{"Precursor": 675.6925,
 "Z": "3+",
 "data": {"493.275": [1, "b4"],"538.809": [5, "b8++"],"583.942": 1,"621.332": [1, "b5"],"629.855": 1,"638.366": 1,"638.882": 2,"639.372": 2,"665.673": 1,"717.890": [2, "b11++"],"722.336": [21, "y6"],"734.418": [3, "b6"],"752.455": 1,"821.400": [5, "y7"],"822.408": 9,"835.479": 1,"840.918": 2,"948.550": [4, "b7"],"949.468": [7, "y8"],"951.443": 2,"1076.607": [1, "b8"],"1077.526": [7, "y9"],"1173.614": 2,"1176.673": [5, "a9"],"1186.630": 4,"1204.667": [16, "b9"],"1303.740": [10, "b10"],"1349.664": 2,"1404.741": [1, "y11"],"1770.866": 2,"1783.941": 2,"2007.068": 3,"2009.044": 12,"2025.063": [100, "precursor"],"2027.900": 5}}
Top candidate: LELHQLK[+86.0368]QQVMDEVTK
Certainty: fairly confident
Molecular formula: C88H149N23O29S
Mass error: -2.7 ppm
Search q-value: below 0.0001
Stretches of unproven order: L1-H4, D12-K16

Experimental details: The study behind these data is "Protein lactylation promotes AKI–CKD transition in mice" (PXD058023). The sample material stems from Mus musculus. Digest: trypsin. What were the spectra measured on? timsTOF Pro. Processing: isotope clusters collapsed and converted to charge 1; other peaks left as measured.